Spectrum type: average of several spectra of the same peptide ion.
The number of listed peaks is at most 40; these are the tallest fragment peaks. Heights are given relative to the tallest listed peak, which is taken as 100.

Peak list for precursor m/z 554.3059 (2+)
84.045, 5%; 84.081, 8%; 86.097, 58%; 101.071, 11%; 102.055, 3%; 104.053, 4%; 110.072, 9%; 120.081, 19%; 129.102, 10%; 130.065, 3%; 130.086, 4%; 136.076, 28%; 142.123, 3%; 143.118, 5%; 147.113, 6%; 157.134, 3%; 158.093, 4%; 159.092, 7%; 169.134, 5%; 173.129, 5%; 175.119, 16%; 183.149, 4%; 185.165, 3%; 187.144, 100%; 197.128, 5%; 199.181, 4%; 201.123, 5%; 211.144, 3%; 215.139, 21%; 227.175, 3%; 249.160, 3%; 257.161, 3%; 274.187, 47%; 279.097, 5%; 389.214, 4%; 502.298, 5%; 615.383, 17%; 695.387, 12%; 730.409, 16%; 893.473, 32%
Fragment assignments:
y1 +R	175.119
y2 +V	274.187
y3 +D	389.214
y4 +L	502.298
y5 +L	615.383
y6 +D	730.409
y7 +Y	893.473
b2 +TL	215.139
y1-NH3	158.093
y2-NH3	257.161
b2-H2O	197.128
a2	187.144
internal LL-CO	199.181
internal LL	227.175
internal YD	279.097
imm L/I	86.097
imm Y	136.076
Possible identities: {"TLYDLLDVR": "high, 99%"}
Monoisotopic mass: 1106.5972 Da; Share of listed intensity explained: 72%; Cleavages seen: 7 of 8; Species: Escherichia coli; Order not fixed by the main ion series: T1-L2

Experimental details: The sample was obtained from Escherichia coli. Ion dissociation was performed by HCD.